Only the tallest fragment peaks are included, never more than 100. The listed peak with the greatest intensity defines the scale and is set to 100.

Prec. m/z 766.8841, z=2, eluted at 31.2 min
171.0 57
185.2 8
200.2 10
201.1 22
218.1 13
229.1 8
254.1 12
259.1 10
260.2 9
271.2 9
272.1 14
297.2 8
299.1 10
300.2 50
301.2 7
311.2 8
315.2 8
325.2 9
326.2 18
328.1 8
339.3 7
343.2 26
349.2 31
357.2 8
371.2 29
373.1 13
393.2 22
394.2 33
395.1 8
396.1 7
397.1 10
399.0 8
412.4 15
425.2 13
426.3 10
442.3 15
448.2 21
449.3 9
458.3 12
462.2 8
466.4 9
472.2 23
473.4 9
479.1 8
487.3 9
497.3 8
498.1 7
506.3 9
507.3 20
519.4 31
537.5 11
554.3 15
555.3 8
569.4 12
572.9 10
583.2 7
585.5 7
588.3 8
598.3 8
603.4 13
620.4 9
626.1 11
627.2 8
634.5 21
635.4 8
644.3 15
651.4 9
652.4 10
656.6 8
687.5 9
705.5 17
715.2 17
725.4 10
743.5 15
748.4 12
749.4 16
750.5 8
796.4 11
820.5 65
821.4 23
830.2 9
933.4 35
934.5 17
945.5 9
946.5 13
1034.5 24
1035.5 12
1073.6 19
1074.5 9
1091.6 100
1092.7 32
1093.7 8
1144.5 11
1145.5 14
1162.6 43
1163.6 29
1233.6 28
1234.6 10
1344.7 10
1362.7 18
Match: AVEAAGTIDADAVMAK
Estimated probability: 99%
Lower-ranked matches: nothing close
Modifications: none; Mass error: -1.0 ppm; Matched intensity: 49%; Bonds covered: 12 of 15; Measured neutral mass: 1531.754 Da; Order not fixed by the main ion series: A1-V2, A10-D11, A15-K16
Assigned peaks:
- b2, 171.0
- y2-H2O, 200.2
- y2, 218.1
- a3, 272.1
- b3, 300.2
- a4, 343.2
- y3, 349.2
- b4, 371.2
- b5, 442.3
- y4, 448.2
- y5, 519.4
- b7-NH3, 583.2
- y7, 705.5
- y8, 820.5
- y8 13C, 821.4
- y9, 933.4
- y9 13C, 934.5
- y10, 1034.5
- y10 13C, 1035.5
- y11-H2O, 1073.6
- y11, 1091.6
- y11 13C, 1092.7
- y12, 1162.6
- y12 13C, 1163.6
- y13, 1233.6
- y13 13C, 1234.6
- y14-H2O, 1344.7
- y14, 1362.7

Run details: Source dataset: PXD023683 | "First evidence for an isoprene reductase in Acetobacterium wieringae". Digestion was done with trypsin. The spectra come from Orbitrap Fusion Lumos, and fragmentation was by HCD. MS2 resolution: low (0.5 m/z tolerance).